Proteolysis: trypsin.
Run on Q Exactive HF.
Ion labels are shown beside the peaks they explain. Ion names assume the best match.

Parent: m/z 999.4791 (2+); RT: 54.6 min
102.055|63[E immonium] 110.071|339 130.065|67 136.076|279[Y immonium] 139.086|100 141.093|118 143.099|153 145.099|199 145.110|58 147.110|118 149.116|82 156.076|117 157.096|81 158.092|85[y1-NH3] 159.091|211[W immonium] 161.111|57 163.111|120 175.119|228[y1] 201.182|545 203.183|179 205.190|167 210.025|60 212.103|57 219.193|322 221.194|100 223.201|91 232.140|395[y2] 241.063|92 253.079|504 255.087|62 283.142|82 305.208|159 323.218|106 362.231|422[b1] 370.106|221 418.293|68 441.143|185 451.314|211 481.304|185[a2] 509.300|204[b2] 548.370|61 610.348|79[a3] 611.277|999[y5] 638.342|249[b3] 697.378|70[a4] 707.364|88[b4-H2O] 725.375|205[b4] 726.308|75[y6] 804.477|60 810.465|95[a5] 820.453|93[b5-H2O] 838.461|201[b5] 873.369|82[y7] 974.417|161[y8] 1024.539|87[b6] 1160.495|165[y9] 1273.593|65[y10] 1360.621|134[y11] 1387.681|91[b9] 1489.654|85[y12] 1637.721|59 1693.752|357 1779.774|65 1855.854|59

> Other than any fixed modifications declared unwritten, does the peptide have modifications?
Yes, the following: an iTRAQ 8-plex tag on the N-terminus.

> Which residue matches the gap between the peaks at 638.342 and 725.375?
The spacing comes out at 87.033. That corresponds to serine (S), residue mass 87.032.

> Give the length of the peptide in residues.
Its length is 14 residues.

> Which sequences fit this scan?
#1 (itraq8)-GFESLWTFDSYEGR [very strong, 99%]

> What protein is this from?
Pacifastin light chain (C7M84_012148, A0A423SZH0), residues 506 to 519; the same sequence is also encoded elsewhere (other genes: 2).

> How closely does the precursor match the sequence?
The m/z should be 999.4810 in theory, so the error is -1.9 ppm.

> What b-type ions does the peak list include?
b1, b2, b3, b4, b5, b6 and b9.

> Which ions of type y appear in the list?
y1, y2, y5, y6, y7, y8, y9, y10, y11 and y12.